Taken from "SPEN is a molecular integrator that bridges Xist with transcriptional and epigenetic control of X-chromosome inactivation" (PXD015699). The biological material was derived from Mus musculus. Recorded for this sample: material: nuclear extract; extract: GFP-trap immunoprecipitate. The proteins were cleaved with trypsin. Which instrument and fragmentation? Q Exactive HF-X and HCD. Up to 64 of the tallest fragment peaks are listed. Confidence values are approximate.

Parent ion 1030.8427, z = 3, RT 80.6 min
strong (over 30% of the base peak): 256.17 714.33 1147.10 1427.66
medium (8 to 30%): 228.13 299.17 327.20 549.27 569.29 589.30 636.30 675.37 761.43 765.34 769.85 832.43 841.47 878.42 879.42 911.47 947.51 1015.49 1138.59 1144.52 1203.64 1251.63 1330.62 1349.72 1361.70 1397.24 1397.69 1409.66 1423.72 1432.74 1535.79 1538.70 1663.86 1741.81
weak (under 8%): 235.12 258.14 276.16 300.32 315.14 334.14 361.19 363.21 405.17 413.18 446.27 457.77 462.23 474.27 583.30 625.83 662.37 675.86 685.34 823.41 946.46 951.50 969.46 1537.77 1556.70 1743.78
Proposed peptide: ALAAFDPHKADLVWQPWEHLESSWEK (confidence 99%)
Mods: none
Monoisotopic mass: 3089.5036 Da
Bond coverage: 21 of 25
Species: Mus musculus
Observed mass: 3089.506 Da
Residues the ladder does not order: A1-L2, P7-H8, A10-D11, E25-K26
Fragment ions: 235.12 PH internal, 256.17 b3, 258.14 y2-H2O, 276.16 y2, 327.20 b4, 334.14 AFD internal, 363.21 PHK internal, 405.17 AAFD internal, 413.18 PWE internal, 446.27 a5, 462.23 y3, 474.27 b5, 549.27 y4, 569.29 b11(2+), 589.30 b6, 625.83 b12(2+), 636.30 y5, 675.37 b13(2+), 714.33 y11(2+), 765.34 y6, 769.85 y12-NH3(2+), 823.41 b8, 832.43 b15(2+), 878.42 y7, 951.50 b9, 969.46 y24(3+), 1015.49 y8, 1144.52 y9, 1251.63 y20(2+), 1330.62 y10, 1349.72 b13, 1409.66 y11-H2O, 1427.66 y11, 1535.79 b14, 1538.70 y12-NH3, 1663.86 b15, 1741.81 y13